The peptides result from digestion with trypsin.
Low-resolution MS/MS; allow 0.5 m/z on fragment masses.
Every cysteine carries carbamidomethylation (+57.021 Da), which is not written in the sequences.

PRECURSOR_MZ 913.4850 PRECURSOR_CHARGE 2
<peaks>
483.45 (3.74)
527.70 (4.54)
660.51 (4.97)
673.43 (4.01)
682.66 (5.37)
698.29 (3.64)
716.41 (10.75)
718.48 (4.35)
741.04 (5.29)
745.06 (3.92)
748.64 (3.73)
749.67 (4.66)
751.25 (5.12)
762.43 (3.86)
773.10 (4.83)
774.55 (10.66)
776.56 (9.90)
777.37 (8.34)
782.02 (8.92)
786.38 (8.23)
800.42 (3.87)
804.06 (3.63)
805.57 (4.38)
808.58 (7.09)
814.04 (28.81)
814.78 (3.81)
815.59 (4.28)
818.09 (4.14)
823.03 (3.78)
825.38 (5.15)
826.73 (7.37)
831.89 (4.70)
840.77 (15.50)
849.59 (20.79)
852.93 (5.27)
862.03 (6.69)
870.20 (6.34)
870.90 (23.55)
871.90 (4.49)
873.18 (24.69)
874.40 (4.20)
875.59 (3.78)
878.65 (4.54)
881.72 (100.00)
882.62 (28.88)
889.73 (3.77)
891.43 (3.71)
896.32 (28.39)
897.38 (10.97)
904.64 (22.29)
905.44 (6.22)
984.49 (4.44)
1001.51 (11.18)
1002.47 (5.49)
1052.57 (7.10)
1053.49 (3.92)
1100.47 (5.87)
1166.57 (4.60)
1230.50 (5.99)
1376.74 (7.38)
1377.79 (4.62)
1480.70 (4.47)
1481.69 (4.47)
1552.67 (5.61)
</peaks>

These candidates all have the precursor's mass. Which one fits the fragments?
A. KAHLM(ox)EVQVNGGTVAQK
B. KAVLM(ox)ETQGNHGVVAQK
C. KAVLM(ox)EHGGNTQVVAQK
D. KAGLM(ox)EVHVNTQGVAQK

A - KAHLM(ox)EVQVNGGTVAQK. Matches among the b and y ions: 16 for A, 7 for B, 12 for C and 8 for D.

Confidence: secure
Fragment ions: 660.51 = y7; 698.29 = a6; 774.55 = y8; 776.56 = b15^2; 814.04 = y15^2; 825.38 = b7; 849.59 = y16^2; 904.64 = precursor-H2O^2; 984.49 = y10-NH3; 1001.51 = y10; 1002.47 = y10 13C; 1052.57 = b9; 1053.49 = b9 13C; 1166.57 = b10; 1376.74 = y13; 1377.79 = y13 13C; 1480.70 = b14; 1481.69 = b14 13C